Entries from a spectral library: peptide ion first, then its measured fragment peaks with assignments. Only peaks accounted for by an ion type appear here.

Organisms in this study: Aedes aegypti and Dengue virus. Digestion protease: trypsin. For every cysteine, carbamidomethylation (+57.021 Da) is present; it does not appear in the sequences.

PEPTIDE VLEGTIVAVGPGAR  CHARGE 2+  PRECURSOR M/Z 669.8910
(102.055 | 11) imm. E, (127.086 | 5) GP-CO internal
(129.102 | 75) VG-CO internal, (155.081 | 7) GP internal
(157.097 | 5) VG internal, (171.113 | 5) VA internal
(175.119 | 23) y1+, (185.164 | 76) a2+
(187.071 | 10) EG internal, (187.143 | 7) TI-CO internal
(197.128 | 5) TI-H2O internal, (213.159 | 46) b2+
(215.139 | 14) TI internal, (226.119 | 6) PGA internal
(243.133 | 12) LE internal, (270.108 | 13) EGT-H2O internal
(288.118 | 7) EGT internal, (300.155 | 7) LEG internal
(342.203 | 6) b3+, (355.199 | 6) y8-NH3++
(400.228 | 16) y4+, (440.228 | 12) y5-NH3+
(457.250 | 58) y5+, (482.260 | 20) b5-H2O+
(500.273 | 6) b5+, (556.320 | 34) y6+
(595.347 | 8) b6-H2O+, (627.357 | 77) y7+
(726.424 | 100) y8+, (839.507 | 48) y9+
(940.556 | 15) y10+, (997.577 | 63) y11+
(1108.615 | 12) y12-H2O+, (1126.618 | 56) y12+
Match confidence: confident